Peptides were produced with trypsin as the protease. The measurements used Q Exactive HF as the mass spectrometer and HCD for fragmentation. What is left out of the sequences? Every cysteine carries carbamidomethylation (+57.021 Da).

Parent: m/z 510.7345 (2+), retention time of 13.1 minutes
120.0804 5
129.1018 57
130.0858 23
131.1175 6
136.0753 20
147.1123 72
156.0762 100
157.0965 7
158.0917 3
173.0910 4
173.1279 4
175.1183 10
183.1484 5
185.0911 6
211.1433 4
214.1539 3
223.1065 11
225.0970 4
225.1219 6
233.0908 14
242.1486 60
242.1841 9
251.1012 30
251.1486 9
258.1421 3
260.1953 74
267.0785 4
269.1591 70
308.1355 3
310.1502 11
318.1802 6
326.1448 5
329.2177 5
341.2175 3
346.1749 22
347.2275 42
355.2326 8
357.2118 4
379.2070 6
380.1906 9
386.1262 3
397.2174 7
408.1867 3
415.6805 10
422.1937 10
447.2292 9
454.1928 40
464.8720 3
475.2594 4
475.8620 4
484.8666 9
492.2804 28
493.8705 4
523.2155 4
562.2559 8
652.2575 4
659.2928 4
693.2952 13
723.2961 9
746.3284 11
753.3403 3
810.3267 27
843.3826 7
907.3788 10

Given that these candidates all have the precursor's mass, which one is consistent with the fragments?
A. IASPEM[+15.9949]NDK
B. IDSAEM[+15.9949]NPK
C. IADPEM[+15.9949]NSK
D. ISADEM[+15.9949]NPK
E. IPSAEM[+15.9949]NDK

IPSAEM[+15.9949]NDK, choice E.

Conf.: almost certain, 99%
Peak labels: 147.1123 -> y1 | 523.2155 -> y4 | 652.2575 -> y5 | 723.2961 -> y6 | 810.3267 -> y7 | 907.3788 -> y8 | 454.1928 -> y8++ | 211.1433 -> b2 | 129.1018 -> y1-H2O | 130.0858 -> y1-NH3 | 659.2928 -> y6-CH4SO | 746.3284 -> y7-CH4SO | 843.3826 -> y8-CH4SO | 422.1937 -> y8-CH4SO++ | 183.1484 -> a2